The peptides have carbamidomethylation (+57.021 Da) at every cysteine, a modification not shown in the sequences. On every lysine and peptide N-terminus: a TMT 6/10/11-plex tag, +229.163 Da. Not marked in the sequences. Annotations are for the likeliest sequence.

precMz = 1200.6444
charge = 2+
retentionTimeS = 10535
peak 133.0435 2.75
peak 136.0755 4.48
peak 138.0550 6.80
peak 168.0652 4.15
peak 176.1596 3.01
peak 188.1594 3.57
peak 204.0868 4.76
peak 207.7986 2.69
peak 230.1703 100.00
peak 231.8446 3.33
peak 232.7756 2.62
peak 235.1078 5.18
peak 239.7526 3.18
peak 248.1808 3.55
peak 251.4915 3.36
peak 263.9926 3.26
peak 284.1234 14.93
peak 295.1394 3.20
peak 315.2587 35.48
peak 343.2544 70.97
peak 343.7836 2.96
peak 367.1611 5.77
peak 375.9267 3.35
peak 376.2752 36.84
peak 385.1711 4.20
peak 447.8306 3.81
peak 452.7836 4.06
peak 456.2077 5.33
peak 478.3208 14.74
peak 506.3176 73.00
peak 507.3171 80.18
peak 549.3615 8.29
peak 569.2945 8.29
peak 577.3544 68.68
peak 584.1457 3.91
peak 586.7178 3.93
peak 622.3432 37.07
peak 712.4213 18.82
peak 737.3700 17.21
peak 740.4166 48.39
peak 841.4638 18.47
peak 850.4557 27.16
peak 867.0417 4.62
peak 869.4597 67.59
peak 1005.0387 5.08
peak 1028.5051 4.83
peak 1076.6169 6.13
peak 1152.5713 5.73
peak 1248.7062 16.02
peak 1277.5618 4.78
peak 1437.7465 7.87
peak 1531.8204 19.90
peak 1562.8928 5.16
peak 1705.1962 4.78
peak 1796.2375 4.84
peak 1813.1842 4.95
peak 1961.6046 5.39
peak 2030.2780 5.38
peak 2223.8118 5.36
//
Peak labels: 376.2752 -> y1+ | 507.3171 -> y2+ | 622.3432 -> y3+ | 737.3700 -> y4+ | 850.4557 -> y5+ | 1076.6169 -> y7+ | 1248.7062 -> y9+ | 1531.8204 -> y12+ | 343.2544 -> b1+ | 506.3176 -> b2+ | 577.3544 -> b3+ | 740.4166 -> b4+ | 869.4597 -> b5+ | 1152.5713 -> b8+ | 1437.7465 -> b11+ | 315.2587 -> a1+ | 478.3208 -> a2+ | 549.3615 -> a3+ | 712.4213 -> a4+ | 841.4638 -> a5+ | 235.1078 -> internal YA | 284.1234 -> internal PAD | 385.1711 -> internal PADT | 456.2077 -> internal PADTA | 569.2945 -> internal PADTAL | 136.0755 -> imm(Y) | 230.1703 -> intact tag
Peptide: LYAYEPADTALLLDN(+0.98)MK
Est. probability: 0.99
PTMs: deamidation on N15 | Explained intensity: 86% | Protein's organism: Homo sapiens

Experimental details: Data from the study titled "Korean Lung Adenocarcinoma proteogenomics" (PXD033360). Taxonomy: Homo sapiens. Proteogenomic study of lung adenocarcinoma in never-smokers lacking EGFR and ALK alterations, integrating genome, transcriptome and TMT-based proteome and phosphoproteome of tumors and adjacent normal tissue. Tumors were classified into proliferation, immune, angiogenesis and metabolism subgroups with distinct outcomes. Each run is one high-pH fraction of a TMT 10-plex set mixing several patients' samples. The digesting enzyme was trypsin. The instrument was Q Exactive, and the fragmentation method was HCD.